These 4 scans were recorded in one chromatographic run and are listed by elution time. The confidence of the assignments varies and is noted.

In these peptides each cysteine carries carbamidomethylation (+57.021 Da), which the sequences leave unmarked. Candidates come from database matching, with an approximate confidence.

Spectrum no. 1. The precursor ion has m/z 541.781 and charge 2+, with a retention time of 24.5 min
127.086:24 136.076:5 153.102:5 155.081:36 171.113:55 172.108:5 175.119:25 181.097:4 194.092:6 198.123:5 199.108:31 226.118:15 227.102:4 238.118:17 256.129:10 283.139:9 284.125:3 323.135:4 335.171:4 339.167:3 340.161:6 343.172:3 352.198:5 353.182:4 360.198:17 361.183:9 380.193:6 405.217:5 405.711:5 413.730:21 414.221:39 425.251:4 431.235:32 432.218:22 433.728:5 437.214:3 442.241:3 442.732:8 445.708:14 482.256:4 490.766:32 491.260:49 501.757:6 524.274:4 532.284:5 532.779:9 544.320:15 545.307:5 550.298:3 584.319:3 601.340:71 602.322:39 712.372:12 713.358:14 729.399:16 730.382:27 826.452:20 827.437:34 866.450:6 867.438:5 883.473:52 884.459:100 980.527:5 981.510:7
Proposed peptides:
1. TPGPQ[Deamidated]GIAGQR (95%)
2. TPGPQGIAGQ[Deamidated]R (5%)
Protein match: Collagen alpha-1(I) chain (COL1A1, P02452)
Residues the ladder does not order: G9-Q10
Ions assigned under the best match:
884.459: y9
601.340: y6
171.113: a2
491.260: y10^2+
414.221: y8^2+
155.081: internal-PG
827.437: y8
431.235: y4
199.108: b2
730.382: y7
175.119: y1
127.086: internal-PG-CO
360.198: y3
238.118: b3-H2O
544.320: y5
713.358: y7-NH3
256.129: b3
532.779: precursor-H2O^2+
442.732: y9^2+
981.510: y10
405.711: y8-NH3^2+
867.438: y9-NH3
335.171: b4-H2O
353.182: b4
181.097: b2-H2O
227.102: internal-PQ[Deamidated]
343.172: y3-NH3
584.319: y6-NH3
284.125: internal-GPQ[Deamidated]

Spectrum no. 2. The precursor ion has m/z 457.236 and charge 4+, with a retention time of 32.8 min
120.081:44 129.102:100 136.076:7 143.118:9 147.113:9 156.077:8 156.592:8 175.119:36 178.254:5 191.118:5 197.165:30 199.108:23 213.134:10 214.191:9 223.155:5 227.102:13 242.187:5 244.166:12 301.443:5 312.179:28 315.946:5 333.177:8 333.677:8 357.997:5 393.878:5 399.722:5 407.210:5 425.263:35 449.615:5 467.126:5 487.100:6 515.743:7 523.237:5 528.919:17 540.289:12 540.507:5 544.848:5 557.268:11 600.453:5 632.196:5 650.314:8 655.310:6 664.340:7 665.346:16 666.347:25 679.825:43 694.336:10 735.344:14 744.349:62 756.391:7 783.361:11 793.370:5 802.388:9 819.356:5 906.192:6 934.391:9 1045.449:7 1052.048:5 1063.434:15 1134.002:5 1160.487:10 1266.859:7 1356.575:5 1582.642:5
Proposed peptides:
1. KIPEGERVDFDDIHR (99%)
Protein match: Troponin T, slow skeletal muscle (TNNT1, P13805)
Residues the ladder does not order: K1-I2, G5-D9
Ions assigned:
744.349: y12^2+
120.081: imm. F
679.825: y11^2+
175.119: y1
425.263: y3
312.179: y2
199.108: internal-PE-CO
528.919: y13^3+
735.344: y12-H2O^2+
227.102: internal-PE
540.289: y4
213.134: y3^2+
802.388: y6
214.191: a2
156.592: y2^2+
655.310: y5
242.187: b2

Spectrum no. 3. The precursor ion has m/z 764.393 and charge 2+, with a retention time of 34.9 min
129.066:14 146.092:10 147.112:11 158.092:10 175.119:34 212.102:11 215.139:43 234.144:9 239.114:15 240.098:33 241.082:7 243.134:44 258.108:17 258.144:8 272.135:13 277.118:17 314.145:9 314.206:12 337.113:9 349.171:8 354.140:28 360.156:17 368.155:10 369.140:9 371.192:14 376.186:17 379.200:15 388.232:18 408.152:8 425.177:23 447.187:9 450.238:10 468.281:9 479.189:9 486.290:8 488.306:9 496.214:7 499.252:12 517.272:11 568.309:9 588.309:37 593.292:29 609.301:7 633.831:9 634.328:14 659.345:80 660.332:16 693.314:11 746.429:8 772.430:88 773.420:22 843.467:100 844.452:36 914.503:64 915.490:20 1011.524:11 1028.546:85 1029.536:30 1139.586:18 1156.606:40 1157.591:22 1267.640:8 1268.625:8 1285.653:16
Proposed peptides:
1. LEQQN[Deamidated]AALAAEVNR (60%)
2. LEQQ[Deamidated]NAALAAEVNR (35%)
Protein match: Desmin (DES, P17661)
Ions assigned under the best match:
843.467: y8
772.430: y7
659.345: y6
914.503: y9
243.134: b2
215.139: a2
588.309: y5
175.119: y1
240.098: internal-EQ-H2O
1029.536: y10
1157.591: y11
388.232: y3
1139.586: y11-H2O
258.108: internal-EQ
1285.653: y12
634.328: y12-H2O^2+
371.192: b3
272.135: y2-NH3
499.252: b4
517.272: y4
158.092: y1-NH3
1267.640: y12-H2O
1268.625: y12-NH3

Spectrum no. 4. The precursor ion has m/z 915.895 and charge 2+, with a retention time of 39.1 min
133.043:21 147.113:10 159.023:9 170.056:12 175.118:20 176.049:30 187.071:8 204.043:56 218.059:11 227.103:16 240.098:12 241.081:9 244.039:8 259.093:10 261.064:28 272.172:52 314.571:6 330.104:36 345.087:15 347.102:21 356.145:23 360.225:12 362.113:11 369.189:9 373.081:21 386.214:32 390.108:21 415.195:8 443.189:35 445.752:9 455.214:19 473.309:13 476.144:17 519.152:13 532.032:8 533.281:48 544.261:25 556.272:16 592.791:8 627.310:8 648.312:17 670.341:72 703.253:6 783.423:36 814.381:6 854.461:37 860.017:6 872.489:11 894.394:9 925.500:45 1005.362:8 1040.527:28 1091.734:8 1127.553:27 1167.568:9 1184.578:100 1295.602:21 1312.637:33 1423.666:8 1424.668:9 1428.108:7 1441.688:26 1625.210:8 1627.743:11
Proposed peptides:
1. [Carbamyl]-CGEEQGSDAALHFNPR (99%)
Protein match: Galectin-7 (LGALS7, P47929)
Residues the ladder does not order: none
Ions assigned:
1184.578: y11
670.341: y5
204.043: b1
272.172: y2
533.281: y4
925.500: y8
854.461: y7
783.423: y6
1312.637: y12
386.214: y3
176.049: a1
1040.527: y9
261.064: b2
1127.553: y10
1441.688: y13
1295.602: y12-NH3
390.108: b3
133.043: imm. C(cam)
175.118: y1
648.312: y12-NH3^2+
519.152: b4
1627.743: y15
362.113: a3
259.093: internal-EE
369.189: y3-NH3
241.081: internal-EE-H2O
1424.668: y13-H2O iso1
1423.666: y13-H2O
187.071: internal-GE
592.791: y11^2+
814.381: y15^2+

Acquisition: organism=Homo sapiens. Recorded for this sample: clinical group: histologically normal; time: adult; material: esophagus; extract: basic reversed-phase peptide fractionation; method: basic reversed-phase fractionation, LTQ Orbitrap Elite; fraction: 21. MS2 fragmentation method: HCD.